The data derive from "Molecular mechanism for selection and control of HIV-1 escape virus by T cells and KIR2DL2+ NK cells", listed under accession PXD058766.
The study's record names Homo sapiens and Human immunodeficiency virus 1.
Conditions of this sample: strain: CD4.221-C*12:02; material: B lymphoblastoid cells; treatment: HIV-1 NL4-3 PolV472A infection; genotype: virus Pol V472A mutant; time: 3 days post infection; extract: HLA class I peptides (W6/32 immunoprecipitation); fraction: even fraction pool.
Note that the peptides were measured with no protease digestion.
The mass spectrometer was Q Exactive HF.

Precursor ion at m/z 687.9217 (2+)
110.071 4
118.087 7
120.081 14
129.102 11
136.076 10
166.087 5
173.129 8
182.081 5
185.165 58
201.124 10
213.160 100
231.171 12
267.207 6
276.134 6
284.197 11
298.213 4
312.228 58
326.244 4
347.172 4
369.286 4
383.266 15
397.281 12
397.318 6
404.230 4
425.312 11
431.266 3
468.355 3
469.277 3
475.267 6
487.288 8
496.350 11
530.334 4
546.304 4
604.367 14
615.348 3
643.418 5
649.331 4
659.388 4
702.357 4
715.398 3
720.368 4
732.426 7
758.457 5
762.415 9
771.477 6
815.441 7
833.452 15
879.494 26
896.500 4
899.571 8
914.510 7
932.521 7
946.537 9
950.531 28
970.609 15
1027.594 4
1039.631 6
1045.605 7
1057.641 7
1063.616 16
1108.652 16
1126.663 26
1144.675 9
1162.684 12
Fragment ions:
b2+: 213.160
a2+: 185.165
b3+: 312.228
y9+: 950.531
b11-H2O+: 1126.663
y8+: 879.494
y10+: 1063.616
b9+: 970.609
internal-VVLA: 383.266
y6+: 604.367
imm. F: 120.081
y2+: 231.171
y11+: 1162.684
b4+: 425.312
b5+: 496.350
internal-VLA: 284.197
internal-SI: 201.124
b11+: 1144.675
internal-SI-CO: 173.129
b8+: 899.571
y7+: 732.426
y9-H2O+: 932.521
y10-H2O+: 1045.605
y1+: 118.087
b10+: 1057.641
a4+: 397.318
internal-AFQK: 475.267
internal-FQ: 276.134
b7+: 771.477
b10-H2O+: 1039.631
b6+: 643.418
internal-AFQ: 347.172
internal-FQK: 404.230
a5+: 468.355
y7-NH3+: 715.398
internal-VLAF: 431.266
First choice: IVVLAFQKASSIV (confident, 99%)
Modifications: none; Molecular formula: C65H111N15O17; Monoisotopic mass: 1373.8282 Da; Error: +0.4 ppm; Explained intensity: 75%; Neutral mass: 1373.829 Da; Residues the ladder does not order: I1-V2